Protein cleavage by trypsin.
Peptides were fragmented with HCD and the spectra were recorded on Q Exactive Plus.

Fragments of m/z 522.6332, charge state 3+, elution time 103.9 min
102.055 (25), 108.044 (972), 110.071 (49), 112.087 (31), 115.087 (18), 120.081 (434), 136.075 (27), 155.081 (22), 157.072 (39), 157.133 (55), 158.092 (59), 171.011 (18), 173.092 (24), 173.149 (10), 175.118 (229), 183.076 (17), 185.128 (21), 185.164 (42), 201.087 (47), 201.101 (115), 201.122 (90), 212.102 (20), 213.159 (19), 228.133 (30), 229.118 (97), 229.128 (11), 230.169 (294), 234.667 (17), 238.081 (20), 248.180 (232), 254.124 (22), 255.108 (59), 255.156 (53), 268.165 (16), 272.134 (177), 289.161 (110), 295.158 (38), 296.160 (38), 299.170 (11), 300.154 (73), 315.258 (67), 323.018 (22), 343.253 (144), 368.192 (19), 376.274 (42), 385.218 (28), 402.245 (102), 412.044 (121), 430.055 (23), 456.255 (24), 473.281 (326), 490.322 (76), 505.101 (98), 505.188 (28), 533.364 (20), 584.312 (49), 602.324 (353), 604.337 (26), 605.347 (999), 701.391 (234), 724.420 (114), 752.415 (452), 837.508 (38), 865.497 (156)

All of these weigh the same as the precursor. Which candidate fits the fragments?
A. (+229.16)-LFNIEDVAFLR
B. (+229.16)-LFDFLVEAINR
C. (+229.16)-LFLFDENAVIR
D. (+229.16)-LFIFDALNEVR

B, namely (+229.16)-LFDFLVEAINR. Matched ions (b and y): 3 for A, 11 for B, 5 for C and 5 for D.

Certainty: very strong, 99%
Marked peaks: 102.055 [imm. E]; 112.087 [imm. R-NH3]; 120.081 [imm. F]; 157.133 [int(AI-CO)]; 158.092 [y1-NH3]; 173.092 [int(EA-CO)]; 175.118 [y1]; 183.076 [int(EA-H2O)]; 185.128 [int(AI)]; 185.164 [int(LV-CO)]; 201.087 [int(EA)]; 201.122 [int(VE-CO)]; 213.159 [int(LV)]; 228.133 [int(IN)]; 229.118 [int(VE)]; 230.169 [whole tag]; 272.134 [y2-NH3]; 289.161 [y2]; 299.170 [int(AIN)]; 300.154 [int(VEA)]; 315.258 [a1]; 343.253 [b1]; 385.218 [y3-NH3]; 402.245 [y3]; 456.255 [y4-NH3]; 473.281 [y4]; 490.322 [b2]; 584.312 [y5-H2O]; 602.324 [y5]; 605.347 [b3]; 701.391 [y6]; 724.420 [a4]; 752.415 [b4]; 837.508 [a5]; 865.497 [b5]